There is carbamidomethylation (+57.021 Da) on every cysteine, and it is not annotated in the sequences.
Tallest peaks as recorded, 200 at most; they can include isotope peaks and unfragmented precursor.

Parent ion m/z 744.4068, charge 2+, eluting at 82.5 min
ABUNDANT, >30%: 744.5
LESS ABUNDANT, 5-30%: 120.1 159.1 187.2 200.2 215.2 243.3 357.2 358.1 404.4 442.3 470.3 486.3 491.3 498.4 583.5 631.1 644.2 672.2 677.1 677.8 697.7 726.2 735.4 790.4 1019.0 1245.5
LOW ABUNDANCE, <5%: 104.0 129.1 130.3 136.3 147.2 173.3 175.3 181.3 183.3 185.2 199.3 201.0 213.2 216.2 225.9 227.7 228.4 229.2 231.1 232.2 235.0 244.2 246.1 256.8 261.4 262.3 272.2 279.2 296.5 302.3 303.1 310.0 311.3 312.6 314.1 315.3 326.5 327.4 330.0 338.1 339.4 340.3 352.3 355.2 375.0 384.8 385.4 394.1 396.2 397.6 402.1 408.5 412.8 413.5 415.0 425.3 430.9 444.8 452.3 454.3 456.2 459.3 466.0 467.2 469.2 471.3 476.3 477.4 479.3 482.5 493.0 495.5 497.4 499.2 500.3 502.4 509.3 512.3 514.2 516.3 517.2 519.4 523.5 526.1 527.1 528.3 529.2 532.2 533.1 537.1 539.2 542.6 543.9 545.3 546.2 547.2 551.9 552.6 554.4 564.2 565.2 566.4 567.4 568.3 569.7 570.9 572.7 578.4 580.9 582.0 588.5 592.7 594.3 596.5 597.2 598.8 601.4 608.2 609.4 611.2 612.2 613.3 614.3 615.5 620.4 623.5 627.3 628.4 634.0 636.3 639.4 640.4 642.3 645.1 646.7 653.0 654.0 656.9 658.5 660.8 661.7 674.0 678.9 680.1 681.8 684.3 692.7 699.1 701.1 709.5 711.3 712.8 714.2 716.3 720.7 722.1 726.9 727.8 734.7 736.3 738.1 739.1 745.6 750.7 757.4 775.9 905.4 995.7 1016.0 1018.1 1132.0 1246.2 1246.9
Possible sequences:
#1 LENILDIWSSGLK (confident, 99%)
PTMs: none
Molecular formula: C68H110N16O21
Calculated mass: 1486.8031 Da
Intensity explained: 19%
Bond coverage: 9 of 12
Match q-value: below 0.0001
Taxon: Mus musculus
Observed mass: 1486.799 Da
Peak assignments: y1-18 (129.1), y1 (147.2), imm(W) (159.1), a2 (215.2), b2 (243.3), b3 (357.2), b3 isotope (358.1), y4 (404.4), a4 (442.3), b4-18 (452.3), b4 (470.3), b4 isotope (471.3), y5 (491.3), b5 (583.5), y6 (677.1), prec-18^2 (735.4), y7 (790.4), y8 (905.4)

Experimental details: Species of origin: Mus musculus. Sample details: material: retina; genotype: RhoP23H/WT heterozygous; health: retinitis pigmentosa model (autosomal dominant). The proteins had been digested by trypsin. Recorded with HCD fragmentation (instrument: Orbitrap Fusion Lumos). Expect fragment mass errors of up to 0.5 m/z.